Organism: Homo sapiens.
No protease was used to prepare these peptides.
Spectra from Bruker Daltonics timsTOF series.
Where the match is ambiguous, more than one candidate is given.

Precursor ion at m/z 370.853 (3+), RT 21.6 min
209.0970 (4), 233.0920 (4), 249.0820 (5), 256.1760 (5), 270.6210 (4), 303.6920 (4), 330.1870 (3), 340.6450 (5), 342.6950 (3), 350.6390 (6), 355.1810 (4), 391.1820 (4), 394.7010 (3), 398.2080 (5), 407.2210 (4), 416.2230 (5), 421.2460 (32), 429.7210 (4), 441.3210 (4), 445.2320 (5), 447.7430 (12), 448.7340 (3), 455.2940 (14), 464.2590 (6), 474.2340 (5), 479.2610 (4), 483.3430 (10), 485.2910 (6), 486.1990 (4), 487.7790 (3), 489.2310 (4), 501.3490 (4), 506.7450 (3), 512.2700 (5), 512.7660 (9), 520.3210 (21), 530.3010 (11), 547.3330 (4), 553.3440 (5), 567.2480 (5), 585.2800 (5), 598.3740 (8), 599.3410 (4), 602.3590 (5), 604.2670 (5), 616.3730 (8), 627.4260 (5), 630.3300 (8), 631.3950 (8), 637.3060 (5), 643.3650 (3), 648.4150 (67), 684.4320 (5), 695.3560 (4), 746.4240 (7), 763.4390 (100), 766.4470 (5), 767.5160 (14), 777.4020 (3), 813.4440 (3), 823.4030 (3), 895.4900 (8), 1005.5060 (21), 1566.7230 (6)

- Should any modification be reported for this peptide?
  No, none.

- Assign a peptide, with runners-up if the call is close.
  #1 SEMDKVRVF, probability 99%

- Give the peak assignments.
  - 520.3210: y4
- 648.4150: y5
- 763.4390: y6
- 447.7430: y7^2+
- 512.2700: y8^2+
- 631.3950: y5-NH3
- 1005.5060: y8-H2O
- 256.1760: int VR
- 474.2340: int MDKV
- 483.3430: int KVRV